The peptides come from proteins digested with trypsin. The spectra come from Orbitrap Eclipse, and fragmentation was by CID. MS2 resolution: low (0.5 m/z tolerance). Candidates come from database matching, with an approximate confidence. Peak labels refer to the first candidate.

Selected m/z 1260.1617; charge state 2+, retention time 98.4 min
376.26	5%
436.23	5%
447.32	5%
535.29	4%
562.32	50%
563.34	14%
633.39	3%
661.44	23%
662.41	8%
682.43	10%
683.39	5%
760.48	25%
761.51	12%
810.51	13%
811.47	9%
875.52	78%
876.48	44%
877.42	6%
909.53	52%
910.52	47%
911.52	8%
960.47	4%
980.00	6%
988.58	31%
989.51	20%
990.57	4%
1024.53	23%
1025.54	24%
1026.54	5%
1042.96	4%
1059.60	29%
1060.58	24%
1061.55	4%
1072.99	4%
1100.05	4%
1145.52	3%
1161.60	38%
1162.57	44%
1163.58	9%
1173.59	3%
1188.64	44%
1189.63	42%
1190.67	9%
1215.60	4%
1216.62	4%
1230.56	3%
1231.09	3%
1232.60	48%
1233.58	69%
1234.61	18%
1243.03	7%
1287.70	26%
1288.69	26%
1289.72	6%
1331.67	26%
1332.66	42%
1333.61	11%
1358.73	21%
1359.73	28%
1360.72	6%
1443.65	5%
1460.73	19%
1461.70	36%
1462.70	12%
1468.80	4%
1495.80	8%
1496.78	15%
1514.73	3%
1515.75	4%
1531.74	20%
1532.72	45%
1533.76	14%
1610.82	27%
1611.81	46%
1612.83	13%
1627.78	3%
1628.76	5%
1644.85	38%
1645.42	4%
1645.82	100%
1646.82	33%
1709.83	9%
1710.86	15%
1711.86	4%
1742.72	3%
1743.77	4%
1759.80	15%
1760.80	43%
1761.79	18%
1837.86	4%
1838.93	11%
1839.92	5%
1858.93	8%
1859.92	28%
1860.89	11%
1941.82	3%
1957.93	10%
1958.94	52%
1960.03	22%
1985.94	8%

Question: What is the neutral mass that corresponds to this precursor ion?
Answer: It is 2518.309 Da, since (m/z − 1.00728) × 2 gives that value.

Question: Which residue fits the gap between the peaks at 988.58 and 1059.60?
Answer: gap=71.02; residue=alanine (A); residue mass=71.04

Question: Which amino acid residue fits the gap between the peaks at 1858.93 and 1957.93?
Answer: That is a gap of 99.00, so it matches valine (V) (residue mass 99.07).

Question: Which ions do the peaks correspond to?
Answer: y3 +NFR at 436.23 | y4 +V at 535.29 | y5 +F at 682.43 | y6 +Q at 810.51 | y7 +V at 909.53 | y8 +D at 1024.53 | y9 +H at 1161.60 | y10 +A at 1232.60 | y11 +V at 1331.67 | y12 +E at 1460.73 | y13 +A at 1531.74 | y14 +L at 1644.85 | y15 +D at 1759.80 | y16 +V at 1858.93 | y17 +V at 1957.93 | b1 +[+304.2071]-A at 376.26 | b2 +A at 447.32 | b3 +D at 562.32 | b4 +V at 661.44 | b5 +V at 760.48 | b6 +D at 875.52 | b7 +L at 988.58 | b8 +A at 1059.60 | b9 +E at 1188.64 | b10 +V at 1287.70 | b11 +A at 1358.73 | b12 +H at 1495.80 | b13 +D at 1610.82 | b14 +V at 1709.83 | b15 +Q at 1837.86 | y10-NH3 at 1215.60 | y12-NH3 at 1443.65 | y13-NH3 at 1514.73 | y14-NH3 at 1627.78 | a4 at 633.39 | a7 at 960.47 | b3 isotope at 563.34 | b4 isotope at 662.41 | y5 isotope at 683.39 | b5 isotope at 761.51 | b6 isotope at 876.48 | b7 isotope at 989.51 | b8 isotope at 1060.58 | y10-NH3 isotope at 1216.62 | b10 isotope at 1288.69 | y13-NH3 isotope at 1515.75

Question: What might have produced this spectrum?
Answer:
  [+304.2071]-AADVVDLAEVAHDVQFVNFR (99%)

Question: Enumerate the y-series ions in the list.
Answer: y3, y4, y5, y6, y7, y8, y9, y10, y11, y12, y13, y14, y15, y16 and y17.

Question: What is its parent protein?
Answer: Uncharacterized protein (KY5_6407c, A0A291QJ05), residues 417 to 436.

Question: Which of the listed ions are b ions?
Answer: b1, b2, b3, b4, b5, b6, b7, b8, b9, b10, b11, b12, b13, b14 and b15.

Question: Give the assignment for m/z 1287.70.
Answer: Assignment for m/z 1287.70: b10, i.e. the first 10 residues (AADVVDLAEV), charge 1+.